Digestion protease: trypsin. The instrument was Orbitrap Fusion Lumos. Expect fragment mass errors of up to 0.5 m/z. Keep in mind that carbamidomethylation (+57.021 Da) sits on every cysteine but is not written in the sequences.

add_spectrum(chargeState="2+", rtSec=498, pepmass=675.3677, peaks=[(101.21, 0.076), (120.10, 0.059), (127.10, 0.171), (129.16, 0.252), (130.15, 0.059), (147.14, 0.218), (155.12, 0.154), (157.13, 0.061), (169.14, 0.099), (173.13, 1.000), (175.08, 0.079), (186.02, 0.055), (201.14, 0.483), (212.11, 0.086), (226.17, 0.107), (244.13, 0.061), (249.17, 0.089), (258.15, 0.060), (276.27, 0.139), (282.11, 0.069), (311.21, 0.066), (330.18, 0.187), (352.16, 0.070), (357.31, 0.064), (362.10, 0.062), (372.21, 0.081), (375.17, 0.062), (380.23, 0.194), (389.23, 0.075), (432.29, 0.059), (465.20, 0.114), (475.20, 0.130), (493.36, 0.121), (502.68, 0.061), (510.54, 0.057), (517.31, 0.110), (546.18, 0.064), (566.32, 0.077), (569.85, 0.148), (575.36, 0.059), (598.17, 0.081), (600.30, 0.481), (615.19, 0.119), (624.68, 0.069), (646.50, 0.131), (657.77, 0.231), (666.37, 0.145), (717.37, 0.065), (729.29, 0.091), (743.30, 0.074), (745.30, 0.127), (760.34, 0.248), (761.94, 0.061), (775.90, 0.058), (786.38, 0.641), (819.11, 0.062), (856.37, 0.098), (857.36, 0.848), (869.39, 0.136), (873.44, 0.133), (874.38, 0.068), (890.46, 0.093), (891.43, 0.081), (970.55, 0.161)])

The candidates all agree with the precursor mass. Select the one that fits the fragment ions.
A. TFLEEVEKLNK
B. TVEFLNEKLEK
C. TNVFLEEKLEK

B, i.e. TVEFLNEKLEK. Matching the b and y ions to the spectrum gives 5 for A, 13 for B and 8 for C.

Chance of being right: 0.99
Assigned peaks: a2 (173.13), b2 (201.14), y1-H2O (129.16), y6 (760.34), y1 (147.14), b3 (330.18), precursor-H2O(2+) (666.37), y2 (276.27), y7 (873.44), y5 (646.50), y4 (517.31), y3 (389.23), y7+i (874.38), y2-H2O (258.15), imm(F) (120.10), y9(2+) (575.36)